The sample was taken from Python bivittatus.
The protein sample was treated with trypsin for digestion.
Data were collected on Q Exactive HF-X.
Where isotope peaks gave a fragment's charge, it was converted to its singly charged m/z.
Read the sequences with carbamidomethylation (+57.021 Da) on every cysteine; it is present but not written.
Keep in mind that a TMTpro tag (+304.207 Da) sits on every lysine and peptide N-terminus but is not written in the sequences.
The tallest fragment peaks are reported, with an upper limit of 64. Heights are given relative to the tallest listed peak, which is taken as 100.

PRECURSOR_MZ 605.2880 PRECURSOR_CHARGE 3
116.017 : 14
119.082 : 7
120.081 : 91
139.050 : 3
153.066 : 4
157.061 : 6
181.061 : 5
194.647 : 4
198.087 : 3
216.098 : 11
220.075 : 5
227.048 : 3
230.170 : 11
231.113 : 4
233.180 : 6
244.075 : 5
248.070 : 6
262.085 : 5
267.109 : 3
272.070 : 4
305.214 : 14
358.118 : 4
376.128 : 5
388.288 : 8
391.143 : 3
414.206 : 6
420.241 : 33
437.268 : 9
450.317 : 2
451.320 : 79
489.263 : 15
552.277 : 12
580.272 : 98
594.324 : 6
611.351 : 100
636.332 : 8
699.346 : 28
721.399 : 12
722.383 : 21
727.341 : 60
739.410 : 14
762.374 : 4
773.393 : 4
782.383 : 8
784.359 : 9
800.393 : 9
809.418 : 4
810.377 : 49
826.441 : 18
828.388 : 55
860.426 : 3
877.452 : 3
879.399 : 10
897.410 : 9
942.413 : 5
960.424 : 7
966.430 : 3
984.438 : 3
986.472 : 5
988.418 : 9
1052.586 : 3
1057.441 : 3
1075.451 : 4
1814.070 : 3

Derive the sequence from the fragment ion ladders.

Precursor m/z 605.2880 at 3+ works out to 1812.842 Da neutral mass.

y ions in order from the C-terminus, measured from water plus a proton (19.018):
y1 451.320: +432.302 = K(+304.21)
y2 611.351: +160.031 = C(+57.02)
y3 739.410: +128.059 = Q
y4 826.441: +87.031 = S
y5 986.472: +160.031 = C(+57.02)
From: last y ion; to: whole peptide (MH+); difference: 827.38 = a stretch of undetermined residues

b series | from N-terminus | start H+ (1.007):
b1 420.241: +419.234 = D with the terminal +304.21
b2 580.272: +160.031 = C(+57.02)
b3 727.341: +147.069 = F
b4 828.388: +101.047 = T
b5 988.418: +160.030 = C(+57.02)
b6 1075.451: +87.033 = S
Going from the last b ion to the whole peptide (MH+ minus water): 720.39 = a stretch of undetermined residues

For the matched peptide, DCFTCSQCK, the calculated mass is 1812.845 Da.

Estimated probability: 99%
Peaks accounted for:
y1 451.320
y2 611.351
y3 739.410
y4 826.441
y5 986.472
b1 420.241
b2 580.272
b3 727.341
b4 828.388
b5 988.418
b6 1075.451
y2-NH3 594.324
y3-H2O 721.399
y3-NH3 722.383
y4-NH3 809.418
b4-H2O 810.377
b6-H2O 1057.441
a2 552.277
a3 699.346
a4 800.393
a5 960.424
int(SQ-H2O) 198.087
int(SQ) 216.098
int(CS-CO) 220.075
int(TC-H2O) 244.075
int(CS) 248.070
int(TC) 262.085
int(CSQ-H2O) 358.118
int(CSQ) 376.128
immonium F 120.081
whole tag 305.214